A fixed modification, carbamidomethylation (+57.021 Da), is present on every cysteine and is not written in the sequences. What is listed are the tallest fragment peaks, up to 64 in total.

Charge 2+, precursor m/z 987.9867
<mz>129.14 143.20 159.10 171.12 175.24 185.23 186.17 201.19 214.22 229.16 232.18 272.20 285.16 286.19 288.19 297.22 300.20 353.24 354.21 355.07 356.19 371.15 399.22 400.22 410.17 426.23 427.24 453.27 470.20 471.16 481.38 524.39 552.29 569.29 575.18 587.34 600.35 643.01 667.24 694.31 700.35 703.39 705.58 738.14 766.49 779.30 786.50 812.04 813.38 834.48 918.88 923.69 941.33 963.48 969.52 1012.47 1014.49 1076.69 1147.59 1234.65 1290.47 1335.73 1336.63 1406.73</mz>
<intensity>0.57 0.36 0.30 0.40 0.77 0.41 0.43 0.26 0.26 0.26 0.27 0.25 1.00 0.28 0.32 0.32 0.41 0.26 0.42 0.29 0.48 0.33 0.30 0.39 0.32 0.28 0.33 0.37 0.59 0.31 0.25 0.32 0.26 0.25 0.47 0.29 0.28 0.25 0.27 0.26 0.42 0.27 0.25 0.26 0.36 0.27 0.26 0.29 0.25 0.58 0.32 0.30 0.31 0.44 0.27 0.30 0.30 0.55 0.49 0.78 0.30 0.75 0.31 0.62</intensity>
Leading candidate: AVNAGGVATSALEMQQNASR
Confidence: 0.99
Mass error: -0.0 ppm; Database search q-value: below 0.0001
Fragment matches: b3 285.16; y11 1234.65; y1 175.24; y12 1335.73; y13 1406.73; b6 470.20; y7 834.48; y9 1076.69; y10 1147.59; b4 356.19; y8 963.48; b2 171.12; b6-NH3 453.27; a2 143.20; y12 isotope 1336.63; b12 1012.47; y6 703.39; b7-NH3 552.29; b7 569.29

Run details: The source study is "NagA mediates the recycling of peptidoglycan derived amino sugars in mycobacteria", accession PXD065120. The origin of the sample is Mycolicibacterium smegmatis. Recorded for this sample: material: whole cells; medium: Middlebrook 7H9; time: mid-exponential phase (OD600 0.8); genotype: wild type. Enzyme used for proteolysis: trypsin. Run on Orbitrap Fusion. Expect fragment mass errors of up to 0.5 m/z.